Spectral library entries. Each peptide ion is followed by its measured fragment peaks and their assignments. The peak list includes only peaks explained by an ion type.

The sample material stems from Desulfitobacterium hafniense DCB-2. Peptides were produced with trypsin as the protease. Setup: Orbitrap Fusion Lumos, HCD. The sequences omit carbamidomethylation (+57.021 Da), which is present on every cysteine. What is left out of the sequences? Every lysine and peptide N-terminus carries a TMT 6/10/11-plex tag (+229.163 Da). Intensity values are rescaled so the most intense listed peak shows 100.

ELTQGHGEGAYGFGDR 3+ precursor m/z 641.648
mz: 230.171 intensity: 100 annotation: cleaved tag
mz: 110.072 intensity: 57 annotation: Imm-H
mz: 175.120 intensity: 42 annotation: y1
mz: 136.076 intensity: 36 annotation: Imm-Y
mz: 758.427 intensity: 33 annotation: b5
mz: 1028.447 intensity: 26 annotation: y10
mz: 701.407 intensity: 17 annotation: b4
mz: 573.348 intensity: 16 annotation: b3
mz: 448.248 intensity: 13 annotation: b6^2+
mz: 359.215 intensity: 13 annotation: b1
mz: 842.382 intensity: 13 annotation: y8
mz: 472.298 intensity: 12 annotation: b2
mz: 331.219 intensity: 11 annotation: a1
mz: 101.071 intensity: 10 annotation: Imm-Q
mz: 476.760 intensity: 9 annotation: b7^2+
mz: 551.259 intensity: 8 annotation: y5
mz: 120.081 intensity: 8 annotation: Imm-F
mz: 697.293 intensity: 8 annotation: y6-NH3
mz: 541.280 intensity: 7 annotation: b8^2+
mz: 102.056 intensity: 7 annotation: Imm-E
mz: 971.427 intensity: 7 annotation: y9
Confidence: 0.99

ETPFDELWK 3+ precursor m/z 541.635
mz: 562.357 intensity: 100 annotation: y2
mz: 819.411 intensity: 79 annotation: b5
mz: 376.277 intensity: 72 annotation: y1
mz: 460.262 intensity: 68 annotation: b2
mz: 948.454 intensity: 48 annotation: b6
mz: 159.092 intensity: 34 annotation: Imm-W
mz: 230.171 intensity: 21 annotation: cleaved tag
mz: 359.214 intensity: 19 annotation: b1
mz: 704.384 intensity: 18 annotation: b4
mz: 273.169 intensity: 16 annotation: y2-NH3^2+
mz: 675.441 intensity: 11 annotation: y3
mz: 920.459 intensity: 11 annotation: a6
mz: 245.078 intensity: 11 annotation: DE internal
mz: 360.157 intensity: 10 annotation: PFD internal
mz: 676.389 intensity: 9 annotation: a4
mz: 432.267 intensity: 9 annotation: a2
mz: 102.055 intensity: 8 annotation: Imm-E
mz: 442.252 intensity: 6 annotation: b2-H2O
mz: 331.219 intensity: 5 annotation: a1
mz: 1061.538 intensity: 5 annotation: b7
mz: 545.331 intensity: 3 annotation: y2-NH3
mz: 120.081 intensity: 3 annotation: Imm-F
mz: 804.484 intensity: 3 annotation: y4
mz: 1033.543 intensity: 3 annotation: a7
mz: 217.083 intensity: 3 annotation: DE-CO internal
mz: 461.205 intensity: 2 annotation: TPFD internal
mz: 217.134 intensity: 2 annotation: PF-CO internal
mz: 919.511 intensity: 2 annotation: y5
mz: 930.443 intensity: 2 annotation: b6-H2O
mz: 801.401 intensity: 2 annotation: b5-H2O
mz: 539.305 intensity: 2 annotation: b3-H2O
mz: 786.473 intensity: 2 annotation: y4-H2O
mz: 245.129 intensity: 1 annotation: PF internal
mz: 359.251 intensity: 1 annotation: y1-NH3
Confidence: 0.99

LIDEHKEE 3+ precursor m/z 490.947
mz: 230.171 intensity: 100 annotation: cleaved tag
mz: 571.368 intensity: 93 annotation: b3
mz: 700.411 intensity: 69 annotation: b4
mz: 110.072 intensity: 63 annotation: Imm-H
mz: 634.364 intensity: 45 annotation: y3
mz: 343.256 intensity: 21 annotation: b1
mz: 672.416 intensity: 20 annotation: a4
mz: 249.099 intensity: 14 annotation: EH-H2O internal
mz: 456.341 intensity: 13 annotation: b2
mz: 386.215 intensity: 12 annotation: y4^2+
mz: 267.110 intensity: 11 annotation: EH internal
mz: 419.239 intensity: 11 annotation: b5^2+
mz: 487.310 intensity: 8 annotation: KE internal
mz: 315.261 intensity: 8 annotation: a1
mz: 771.423 intensity: 7 annotation: y4
mz: 259.094 intensity: 6 annotation: y2-H2O
mz: 441.732 intensity: 5 annotation: y5-H2O^2+
mz: 102.055 intensity: 5 annotation: Imm-E
mz: 377.210 intensity: 4 annotation: y4-H2O^2+
mz: 616.353 intensity: 3 annotation: y3-H2O
mz: 837.471 intensity: 3 annotation: b5
mz: 1015.493 intensity: 3 annotation: y6
mz: 450.737 intensity: 3 annotation: y5^2+
mz: 428.346 intensity: 3 annotation: a2
mz: 459.315 intensity: 2 annotation: KE-CO internal
mz: 809.475 intensity: 2 annotation: a5
mz: 495.326 intensity: 2 annotation: HK internal
mz: 410.234 intensity: 2 annotation: b5-H2O^2+
mz: 239.115 intensity: 2 annotation: EH-CO internal
Confidence: 0.99

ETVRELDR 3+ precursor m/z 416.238
mz: 230.171 intensity: 100 annotation: cleaved tag
mz: 175.119 intensity: 93 annotation: y1
mz: 460.262 intensity: 41 annotation: b2
mz: 359.214 intensity: 37 annotation: b1
mz: 331.219 intensity: 26 annotation: a1
mz: 158.093 intensity: 22 annotation: y1-NH3
mz: 532.273 intensity: 20 annotation: y4
mz: 403.231 intensity: 16 annotation: y3
mz: 671.347 intensity: 15 annotation: y5-NH3
mz: 112.087 intensity: 15 annotation: Imm-R-NH3
mz: 102.055 intensity: 13 annotation: Imm-E
mz: 536.798 intensity: 12 annotation: b7^2+
mz: 871.463 intensity: 11 annotation: y7-NH3
mz: 273.120 intensity: 11 annotation: y2-NH3
mz: 444.750 intensity: 10 annotation: y7^2+
mz: 290.146 intensity: 9 annotation: y2
mz: 559.330 intensity: 9 annotation: b3
mz: 432.267 intensity: 8 annotation: a2
mz: 698.407 intensity: 7 annotation: b4-NH3
mz: 442.251 intensity: 6 annotation: b2-H2O
Confidence: 0.99

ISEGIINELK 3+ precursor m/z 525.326
mz: 616.355 intensity: 100 annotation: b4
mz: 729.439 intensity: 73 annotation: b5
mz: 376.278 intensity: 68 annotation: y1
mz: 489.363 intensity: 46 annotation: y2
mz: 701.444 intensity: 37 annotation: a5
mz: 732.450 intensity: 29 annotation: y4
mz: 230.172 intensity: 18 annotation: cleaved tag
mz: 618.407 intensity: 17 annotation: y3
mz: 559.333 intensity: 17 annotation: b3
mz: 842.524 intensity: 11 annotation: b6
mz: 343.257 intensity: 10 annotation: b1
mz: 715.424 intensity: 8 annotation: y4-NH3
mz: 244.094 intensity: 7 annotation: NE internal
mz: 226.084 intensity: 6 annotation: NE-H2O internal
mz: 228.136 intensity: 6 annotation: IN internal
mz: 430.289 intensity: 6 annotation: b2
mz: 216.099 intensity: 5 annotation: NE-CO internal
mz: 315.262 intensity: 5 annotation: a1
mz: 600.396 intensity: 5 annotation: y3-H2O
mz: 956.568 intensity: 4 annotation: b7
mz: 588.360 intensity: 4 annotation: a4
mz: 531.338 intensity: 3 annotation: a3
mz: 828.509 intensity: 3 annotation: y5-NH3
mz: 845.535 intensity: 3 annotation: y5
mz: 357.179 intensity: 3 annotation: INE internal
mz: 102.056 intensity: 2 annotation: Imm-E
mz: 711.429 intensity: 2 annotation: b5-H2O
mz: 598.344 intensity: 2 annotation: b4-H2O
mz: 814.529 intensity: 2 annotation: a6
mz: 1086.614 intensity: 2 annotation: b8 13C
mz: 1085.611 intensity: 1 annotation: b8
mz: 714.439 intensity: 1 annotation: y4-H2O
mz: 359.252 intensity: 1 annotation: y1-NH3
mz: 541.322 intensity: 1 annotation: b3-H2O
mz: 412.279 intensity: 1 annotation: b2-H2O
Confidence: 0.99